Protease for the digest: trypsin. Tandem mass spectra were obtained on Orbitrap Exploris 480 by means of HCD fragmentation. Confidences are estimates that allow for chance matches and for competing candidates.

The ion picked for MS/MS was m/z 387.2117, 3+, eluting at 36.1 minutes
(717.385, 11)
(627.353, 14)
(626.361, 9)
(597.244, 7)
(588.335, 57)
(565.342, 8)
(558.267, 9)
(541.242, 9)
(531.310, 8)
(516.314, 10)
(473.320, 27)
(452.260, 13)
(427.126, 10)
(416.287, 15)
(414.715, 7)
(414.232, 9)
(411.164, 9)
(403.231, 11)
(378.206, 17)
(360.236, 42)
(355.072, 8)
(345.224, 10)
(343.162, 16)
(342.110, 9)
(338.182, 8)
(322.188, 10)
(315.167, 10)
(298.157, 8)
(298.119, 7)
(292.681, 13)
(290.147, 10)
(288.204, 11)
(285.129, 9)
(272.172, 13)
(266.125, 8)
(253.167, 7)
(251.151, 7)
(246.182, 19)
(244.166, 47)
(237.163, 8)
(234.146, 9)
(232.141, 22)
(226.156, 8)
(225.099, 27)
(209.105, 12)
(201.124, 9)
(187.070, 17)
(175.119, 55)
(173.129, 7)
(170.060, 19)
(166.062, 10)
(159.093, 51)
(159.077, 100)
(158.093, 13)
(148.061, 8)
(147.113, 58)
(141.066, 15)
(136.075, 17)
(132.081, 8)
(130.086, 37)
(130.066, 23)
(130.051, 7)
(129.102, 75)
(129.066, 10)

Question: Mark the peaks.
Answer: y1 = 147.113; y3 = 360.236; y4 = 473.320; y4(2+) = 237.163; y6 = 717.385; b2(2+) = 158.093; b4 = 558.267; y1-H2O = 129.102; y1-NH3 = 130.086; y5-H2O(2+) = 292.681; y7-NH3(2+) = 414.715; b2-NH3 = 298.157; b4-NH3 = 541.242; immonium W = 159.093

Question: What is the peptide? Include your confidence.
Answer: KWQDELGRK - confident, 99%

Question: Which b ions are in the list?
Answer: b2 and b4.

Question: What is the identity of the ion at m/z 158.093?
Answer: Ion b2(2+) is the peak at m/z 158.093: the first 2 residues (KW), charge 2+.

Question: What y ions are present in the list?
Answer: y1, y3, y4 and y6.